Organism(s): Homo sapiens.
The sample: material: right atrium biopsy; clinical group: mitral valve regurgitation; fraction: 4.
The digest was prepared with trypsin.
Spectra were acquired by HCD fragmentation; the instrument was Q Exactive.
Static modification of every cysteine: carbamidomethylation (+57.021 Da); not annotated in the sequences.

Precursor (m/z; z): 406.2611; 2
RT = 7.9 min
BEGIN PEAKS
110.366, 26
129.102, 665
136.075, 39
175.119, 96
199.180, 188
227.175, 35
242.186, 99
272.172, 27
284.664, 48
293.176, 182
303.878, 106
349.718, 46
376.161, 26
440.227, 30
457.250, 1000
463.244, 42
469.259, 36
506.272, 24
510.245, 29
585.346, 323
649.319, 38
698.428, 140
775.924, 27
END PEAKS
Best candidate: ILKPQGR
Assignment confidence: low
Alternative assignments: LIKPQGR [low]
The sequence fits with Ile and with Leu.
Observed mass: 810.508 Da
Assignments under the best match: y(1) (175.119) | a(2) (199.180) | b(2) (227.175) | int LK (242.186) | y(5)-NH3²⁺ (284.664) | y(5)²⁺ (293.176) | y(6)²⁺ (349.718) | y(4)-NH3 (440.227) | y(4) (457.250) | y(5) (585.346) | y(6) (698.428)